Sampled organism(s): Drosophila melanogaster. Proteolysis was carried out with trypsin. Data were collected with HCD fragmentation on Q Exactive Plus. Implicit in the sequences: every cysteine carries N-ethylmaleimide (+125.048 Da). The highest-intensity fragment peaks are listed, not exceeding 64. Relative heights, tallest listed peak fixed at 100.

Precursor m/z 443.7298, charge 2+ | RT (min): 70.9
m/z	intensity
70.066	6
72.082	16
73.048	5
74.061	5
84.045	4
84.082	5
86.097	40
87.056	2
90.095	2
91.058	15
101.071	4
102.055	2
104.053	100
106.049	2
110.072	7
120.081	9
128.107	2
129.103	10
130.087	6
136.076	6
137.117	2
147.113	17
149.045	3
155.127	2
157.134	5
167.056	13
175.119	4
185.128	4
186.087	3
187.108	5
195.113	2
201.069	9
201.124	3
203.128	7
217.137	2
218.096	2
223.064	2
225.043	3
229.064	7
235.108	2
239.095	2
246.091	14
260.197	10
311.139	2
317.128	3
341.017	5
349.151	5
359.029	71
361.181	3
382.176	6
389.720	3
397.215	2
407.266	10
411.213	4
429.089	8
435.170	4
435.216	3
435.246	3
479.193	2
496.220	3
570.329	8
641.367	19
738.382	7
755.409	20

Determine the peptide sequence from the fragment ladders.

A precursor at m/z 443.7298 with charge 2+ means a neutral mass of 885.445 Da.

The y ladder begins at 19.018 (water plus a proton) and is read from the C-terminus:
y1 147.113: +128.095 = K
y2 260.197: +113.084 = L/I
y3 407.266: +147.069 = F
y4 570.329: +163.063 = Y
y5 641.367: +71.038 = A
y6 755.409: +114.042 = N
Remainder from the last y ion to MH+: 131.04 = M

b series, reading in from the N-terminus, initial value a proton (1.007):
b2 246.091: +245.084 = a gap that could be M + N
b3 317.128: +71.037 = A

Assigned peptide MNAYFLK, theoretical mass 885.442 Da. Note that the steps do not separate L from I.

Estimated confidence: 0.99
Annotated peaks: 147.113 y_1, 260.197 y_2, 407.266 y_3, 570.329 y_4, 641.367 y_5, 755.409 y_6, 246.091 b_2, 317.128 b_3, 129.103 y_1-H2O, 130.087 y_1-NH3, 738.382 y_6-NH3, 229.064 b_2-NH3, 218.096 a_2, 435.216 precursor-NH3++, 186.087 int NA, 235.108 int AY, 311.139 int YF, 349.151 int NAY, 382.176 int AYF, 496.220 int NAYF, 84.082 K-NH3 immonium, 86.097 L/I immonium, 87.056 N immonium, 104.053 M immonium, 120.081 F immonium, 136.076 Y immonium